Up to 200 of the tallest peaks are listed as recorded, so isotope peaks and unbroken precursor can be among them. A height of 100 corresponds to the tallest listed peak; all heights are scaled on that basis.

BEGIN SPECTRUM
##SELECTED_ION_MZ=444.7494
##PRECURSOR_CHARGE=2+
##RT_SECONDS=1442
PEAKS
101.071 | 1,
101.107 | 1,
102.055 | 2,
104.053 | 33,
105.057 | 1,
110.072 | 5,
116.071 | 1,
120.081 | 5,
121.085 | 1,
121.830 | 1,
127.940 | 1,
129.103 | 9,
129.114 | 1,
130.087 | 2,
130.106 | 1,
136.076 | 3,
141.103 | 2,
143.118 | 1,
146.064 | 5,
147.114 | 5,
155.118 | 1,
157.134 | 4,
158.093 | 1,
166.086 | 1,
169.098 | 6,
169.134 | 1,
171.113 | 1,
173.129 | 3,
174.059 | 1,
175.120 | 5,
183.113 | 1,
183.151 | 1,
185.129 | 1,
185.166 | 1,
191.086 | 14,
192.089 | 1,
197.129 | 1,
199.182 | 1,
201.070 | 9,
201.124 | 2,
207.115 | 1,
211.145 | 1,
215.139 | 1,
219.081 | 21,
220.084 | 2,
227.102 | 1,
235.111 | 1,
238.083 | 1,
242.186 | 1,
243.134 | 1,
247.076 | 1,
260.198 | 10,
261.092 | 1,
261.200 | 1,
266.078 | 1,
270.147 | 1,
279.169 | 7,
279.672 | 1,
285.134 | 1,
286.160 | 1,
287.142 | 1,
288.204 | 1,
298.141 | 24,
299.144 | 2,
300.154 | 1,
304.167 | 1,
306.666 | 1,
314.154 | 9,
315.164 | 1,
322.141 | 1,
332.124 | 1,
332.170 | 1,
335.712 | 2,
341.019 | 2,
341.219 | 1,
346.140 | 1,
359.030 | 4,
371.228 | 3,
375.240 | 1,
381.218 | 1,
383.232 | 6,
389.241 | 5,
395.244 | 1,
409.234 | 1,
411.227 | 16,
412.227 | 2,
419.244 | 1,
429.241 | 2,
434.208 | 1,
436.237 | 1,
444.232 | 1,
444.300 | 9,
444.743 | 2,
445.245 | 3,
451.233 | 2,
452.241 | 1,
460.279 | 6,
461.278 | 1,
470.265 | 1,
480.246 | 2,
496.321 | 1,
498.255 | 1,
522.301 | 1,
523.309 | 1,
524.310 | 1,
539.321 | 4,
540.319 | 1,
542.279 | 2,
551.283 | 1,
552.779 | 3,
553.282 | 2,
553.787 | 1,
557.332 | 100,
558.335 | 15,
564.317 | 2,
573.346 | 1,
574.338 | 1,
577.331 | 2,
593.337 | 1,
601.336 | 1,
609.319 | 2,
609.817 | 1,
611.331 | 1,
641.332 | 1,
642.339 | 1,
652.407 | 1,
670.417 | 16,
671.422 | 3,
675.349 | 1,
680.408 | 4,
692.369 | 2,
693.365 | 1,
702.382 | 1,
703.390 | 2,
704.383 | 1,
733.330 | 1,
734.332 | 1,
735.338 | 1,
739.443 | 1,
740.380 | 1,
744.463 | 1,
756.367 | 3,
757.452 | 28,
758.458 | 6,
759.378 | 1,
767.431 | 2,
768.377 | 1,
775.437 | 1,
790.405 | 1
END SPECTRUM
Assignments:
  101.11 immonium K
  102.06 immonium E
  104.05 immonium M
  105.06 immonium M 13C
  129.10 y1-H2O+
  130.09 y1-NH3+
  130.11 y1-H2O+ 13C
  141.10 int PA-CO
  147.11 y1+
  169.10 int PA
  173.13 int SI-CO
  183.11 int SI-H2O
  183.15 int IP-CO
  191.09 a2+
  192.09 a2+ 13C
  201.07 b2-H2O+
  201.12 int SI
  211.15 int IP
  215.14 int EL-CO
  219.08 b2+
  220.08 b2+ 13C
  242.19 y2-H2O+
  243.13 int EL
  260.20 y2+
  261.20 y2+ 13C
  279.17 y5++
  279.67 y5++ 13C
  298.14 int PAE
  299.14 int PAE 13C
  304.17 a3+
  314.15 b3-H2O+
  332.17 b3+
  335.71 y6++
  371.23 y3-H2O+
  389.24 y3+
  411.23 int IPAE
  412.23 int IPAE 13C
  436.24 parent-NH3++
  460.28 y4+
  539.32 y5-H2O+
  557.33 y5+
  558.34 y5+ 13C
  652.41 y6-H2O+
  670.42 y6+
  671.42 y6+ 13C
  739.44 y7-H2O+
  757.45 y7+
  758.46 y7+ 13C
Leading candidate: MSIPAELK (99%)
PTMs: none
Calculated mass: 887.4786 Da
Error: +6.3 ppm
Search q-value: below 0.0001
Source protein: Glycine cleavage system H protein (gcvH, Q72C58)
Organism: Nitratidesulfovibrio vulgaris

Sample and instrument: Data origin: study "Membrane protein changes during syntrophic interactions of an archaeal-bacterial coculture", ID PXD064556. Species listed for the study: Nitratidesulfovibrio vulgaris str. Hildenborough and Methanococcus maripaludis S2. Experimental condition: material: whole cells; medium: CCMA medium, anaerobic, 37 °C; time: stationary phase. enzyme=trypsin. Acquisition details: instrument Orbitrap Exploris 480, fragmentation HCD.